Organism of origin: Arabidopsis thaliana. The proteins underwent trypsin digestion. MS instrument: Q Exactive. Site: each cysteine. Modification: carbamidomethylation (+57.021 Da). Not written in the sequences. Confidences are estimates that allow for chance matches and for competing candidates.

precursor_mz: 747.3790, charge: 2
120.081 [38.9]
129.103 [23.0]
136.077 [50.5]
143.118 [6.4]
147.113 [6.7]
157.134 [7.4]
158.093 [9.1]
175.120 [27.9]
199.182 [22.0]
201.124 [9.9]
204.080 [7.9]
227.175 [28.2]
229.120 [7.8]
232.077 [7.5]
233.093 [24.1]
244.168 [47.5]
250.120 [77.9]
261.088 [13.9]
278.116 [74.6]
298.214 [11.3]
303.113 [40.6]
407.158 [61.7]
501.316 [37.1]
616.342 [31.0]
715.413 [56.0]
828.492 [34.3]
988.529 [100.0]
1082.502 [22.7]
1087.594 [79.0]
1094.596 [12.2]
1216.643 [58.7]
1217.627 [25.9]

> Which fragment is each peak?
136.077 (immonium Y), 158.093 (y(1)-NH3), 175.120 (y(1)), 201.124 (int. EV-CO), 229.120 (int. EV), 250.120 (a(2)), 261.088 (b(2)-NH3), 278.116 (b(2)), 407.158 (b(3)), 501.316 (y(4)), 616.342 (y(5)), 715.413 (y(6)), 828.492 (y(7)), 988.529 (y(8)), 1087.594 (y(9)), 1216.643 (y(10))

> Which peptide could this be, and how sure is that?
NYEVCIVDNLVR
Posterior probability: 99%
Close rivals: none found

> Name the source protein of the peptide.
UDP-sulfoquinovose synthase, chloroplastic (SQD1, O48917), residues 108 to 119 (other genes whose proteins hold it: 1).

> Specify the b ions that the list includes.
b2 and b3.

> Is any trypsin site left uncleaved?
No missed cleavages.

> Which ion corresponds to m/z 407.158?
The signal at m/z 407.158 is annotated b(3): the first 3 residues (NYE), charge 1+.